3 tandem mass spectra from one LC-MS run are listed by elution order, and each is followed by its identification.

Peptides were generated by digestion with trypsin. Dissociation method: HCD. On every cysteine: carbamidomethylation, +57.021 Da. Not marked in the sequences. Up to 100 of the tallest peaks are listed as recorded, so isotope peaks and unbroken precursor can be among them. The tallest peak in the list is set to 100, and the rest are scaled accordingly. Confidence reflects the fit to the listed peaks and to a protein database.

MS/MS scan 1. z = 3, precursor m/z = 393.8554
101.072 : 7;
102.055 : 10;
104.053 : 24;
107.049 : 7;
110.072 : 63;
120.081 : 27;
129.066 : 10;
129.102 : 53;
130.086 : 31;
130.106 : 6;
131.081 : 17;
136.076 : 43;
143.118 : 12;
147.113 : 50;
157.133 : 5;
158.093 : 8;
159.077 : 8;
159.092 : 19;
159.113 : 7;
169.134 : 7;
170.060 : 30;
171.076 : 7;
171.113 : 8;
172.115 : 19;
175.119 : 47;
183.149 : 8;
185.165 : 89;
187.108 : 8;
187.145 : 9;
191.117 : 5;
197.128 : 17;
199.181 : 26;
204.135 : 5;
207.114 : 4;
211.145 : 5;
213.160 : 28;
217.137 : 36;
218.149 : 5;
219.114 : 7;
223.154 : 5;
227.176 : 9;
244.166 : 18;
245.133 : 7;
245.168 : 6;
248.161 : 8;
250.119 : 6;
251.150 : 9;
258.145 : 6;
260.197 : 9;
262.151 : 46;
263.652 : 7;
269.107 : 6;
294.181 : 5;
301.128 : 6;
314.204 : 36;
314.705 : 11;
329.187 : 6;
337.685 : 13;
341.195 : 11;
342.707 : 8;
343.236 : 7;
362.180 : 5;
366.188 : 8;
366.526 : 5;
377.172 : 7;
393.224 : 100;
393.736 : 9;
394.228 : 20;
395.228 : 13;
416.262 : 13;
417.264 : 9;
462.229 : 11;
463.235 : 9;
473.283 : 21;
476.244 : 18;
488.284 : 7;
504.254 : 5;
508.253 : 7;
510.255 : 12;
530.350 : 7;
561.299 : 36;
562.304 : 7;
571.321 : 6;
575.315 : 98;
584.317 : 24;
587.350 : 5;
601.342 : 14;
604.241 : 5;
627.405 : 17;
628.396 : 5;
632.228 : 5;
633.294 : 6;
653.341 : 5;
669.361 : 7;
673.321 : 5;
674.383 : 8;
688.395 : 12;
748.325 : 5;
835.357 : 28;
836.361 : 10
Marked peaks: E immonium = 102.055 | M immonium = 104.053 | H immonium = 110.072 | y1-18 = 129.102 | y1-17 = 130.086 | y1-18 M+1 = 130.106 | Y immonium = 136.076 | y1 = 147.113 | y2-17 = 187.108 | y2 = 204.135 | a2 = 217.137 | b2 = 245.133 | y3 = 341.195 | y4 = 504.254 | y5 = 633.294 | y6 = 748.325 | y7 = 835.357 | y7 M+1 = 836.361
Shortlist: {"MLVSDEYHGK with an M+1 precursor": 0.98}
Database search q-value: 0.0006

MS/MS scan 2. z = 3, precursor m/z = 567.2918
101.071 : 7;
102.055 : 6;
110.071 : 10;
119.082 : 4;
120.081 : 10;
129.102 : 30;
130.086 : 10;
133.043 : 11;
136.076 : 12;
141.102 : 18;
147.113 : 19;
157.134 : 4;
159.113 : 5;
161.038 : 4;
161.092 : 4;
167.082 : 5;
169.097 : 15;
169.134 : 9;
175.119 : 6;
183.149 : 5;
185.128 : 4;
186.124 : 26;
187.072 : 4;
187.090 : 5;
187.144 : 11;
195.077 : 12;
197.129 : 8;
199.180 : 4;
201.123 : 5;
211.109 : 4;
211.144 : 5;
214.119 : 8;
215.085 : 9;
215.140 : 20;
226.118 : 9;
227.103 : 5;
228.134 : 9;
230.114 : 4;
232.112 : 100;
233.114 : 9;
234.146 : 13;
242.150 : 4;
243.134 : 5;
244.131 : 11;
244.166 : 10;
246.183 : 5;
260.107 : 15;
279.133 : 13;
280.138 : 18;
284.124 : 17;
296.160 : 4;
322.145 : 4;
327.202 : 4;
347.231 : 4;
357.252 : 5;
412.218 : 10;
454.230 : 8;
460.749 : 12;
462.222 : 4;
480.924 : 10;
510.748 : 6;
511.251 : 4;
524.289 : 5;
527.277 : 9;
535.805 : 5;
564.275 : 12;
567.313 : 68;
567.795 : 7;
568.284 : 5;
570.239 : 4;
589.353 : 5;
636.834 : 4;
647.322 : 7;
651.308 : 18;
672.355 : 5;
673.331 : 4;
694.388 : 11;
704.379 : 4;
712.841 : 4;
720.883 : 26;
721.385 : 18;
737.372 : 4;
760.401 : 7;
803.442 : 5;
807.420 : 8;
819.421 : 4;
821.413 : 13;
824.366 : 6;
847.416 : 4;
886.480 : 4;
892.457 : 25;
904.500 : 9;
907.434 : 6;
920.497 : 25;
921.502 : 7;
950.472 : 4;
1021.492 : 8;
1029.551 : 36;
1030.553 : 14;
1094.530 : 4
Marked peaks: E immonium = 102.055 | y1-18 = 129.102 | y1-17 = 130.086 | a1 = 133.043 | y1 = 147.113 | a2 = 232.112 | a2 M+1 = 233.114 | y2 = 234.146 | b2 = 260.107 | internal PAD = 284.124 | y3 = 347.231 | internal PADK = 412.218 | y13(3+) = 480.924 | internal PLDDE = 570.239 | y5 = 589.353 | y11(2+) = 636.834 | y12(2+) = 672.355 | y6 = 704.379 | y13(2+) = 720.883 | y13(2+) M+1 = 721.385 | y7 = 819.421 | y9 = 1029.551 | y9 M+1 = 1030.553
Shortlist: {"CVPADKPLDDELLSK": 0.99}
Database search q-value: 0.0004

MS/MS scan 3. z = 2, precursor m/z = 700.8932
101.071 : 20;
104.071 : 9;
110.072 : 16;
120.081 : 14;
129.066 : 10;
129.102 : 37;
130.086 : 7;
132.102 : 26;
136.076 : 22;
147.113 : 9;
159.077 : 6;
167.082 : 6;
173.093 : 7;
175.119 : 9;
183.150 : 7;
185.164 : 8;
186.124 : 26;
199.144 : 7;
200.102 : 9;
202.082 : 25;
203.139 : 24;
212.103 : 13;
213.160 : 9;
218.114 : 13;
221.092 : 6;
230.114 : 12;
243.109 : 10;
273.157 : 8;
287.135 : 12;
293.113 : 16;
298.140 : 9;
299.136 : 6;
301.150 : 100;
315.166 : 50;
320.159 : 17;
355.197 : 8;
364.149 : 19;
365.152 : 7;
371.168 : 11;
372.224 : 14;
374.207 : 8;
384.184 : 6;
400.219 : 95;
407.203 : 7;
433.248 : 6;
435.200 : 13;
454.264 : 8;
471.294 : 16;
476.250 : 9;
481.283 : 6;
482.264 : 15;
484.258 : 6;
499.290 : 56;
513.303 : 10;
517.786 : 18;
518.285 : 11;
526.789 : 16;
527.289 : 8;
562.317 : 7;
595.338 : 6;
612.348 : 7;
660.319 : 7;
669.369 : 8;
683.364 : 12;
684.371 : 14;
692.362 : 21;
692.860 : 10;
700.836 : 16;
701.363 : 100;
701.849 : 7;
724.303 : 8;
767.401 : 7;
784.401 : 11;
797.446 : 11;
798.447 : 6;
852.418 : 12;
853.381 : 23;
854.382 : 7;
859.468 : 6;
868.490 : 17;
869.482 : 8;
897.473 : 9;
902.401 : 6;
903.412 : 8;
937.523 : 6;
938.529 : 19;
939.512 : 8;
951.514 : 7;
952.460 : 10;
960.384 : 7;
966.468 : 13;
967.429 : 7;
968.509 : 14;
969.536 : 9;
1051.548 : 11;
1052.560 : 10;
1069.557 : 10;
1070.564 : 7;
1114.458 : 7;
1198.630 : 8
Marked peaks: y1 = 132.102 | b2 = 186.124 | y2 = 203.139 | b11-18(2+) = 526.789 | b11-18(2+) M+1 = 527.289 | b7 = 684.371 | b8 = 797.446 | b8 M+1 = 798.447 | b9 = 868.490 | b10 = 969.536 | b13 = 1198.630
Shortlist: {"GKPNSTVLATTAGAL": 0.90}
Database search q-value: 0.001